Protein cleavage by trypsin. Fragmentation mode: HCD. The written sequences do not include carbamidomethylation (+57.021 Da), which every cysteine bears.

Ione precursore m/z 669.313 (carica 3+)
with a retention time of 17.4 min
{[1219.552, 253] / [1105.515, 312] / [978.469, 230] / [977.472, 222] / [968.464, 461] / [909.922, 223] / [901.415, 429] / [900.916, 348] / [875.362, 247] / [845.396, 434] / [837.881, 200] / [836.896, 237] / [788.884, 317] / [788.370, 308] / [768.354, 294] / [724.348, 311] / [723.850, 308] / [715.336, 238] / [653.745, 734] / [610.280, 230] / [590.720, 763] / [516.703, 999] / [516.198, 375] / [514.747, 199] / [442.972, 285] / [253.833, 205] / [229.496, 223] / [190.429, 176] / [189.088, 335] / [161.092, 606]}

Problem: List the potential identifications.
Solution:
* TSQNENINHSLNDQTYK | high, 99%

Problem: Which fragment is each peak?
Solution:
y6: 768.354
y8: 968.464
y9: 1105.515
y10: 1219.552
y10^2+: 610.280
y12^2+: 723.850
y13^2+: 788.370
y14^2+: 845.396
b2: 189.088
b8: 901.415
y12-NH3^2+: 715.336
y14-NH3^2+: 836.896
y15-NH3^2+: 900.916
a2: 161.092
y12^2+ 13C: 724.348

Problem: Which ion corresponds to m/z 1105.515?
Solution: m/z 1105.515 is assigned as y9, that is, the last 9 residues (HSLNDQTYK), charge 1+.

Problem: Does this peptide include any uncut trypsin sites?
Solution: The peptide contains none.

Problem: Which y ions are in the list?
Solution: y6, y8, y9, y10, y12, y13 and y14.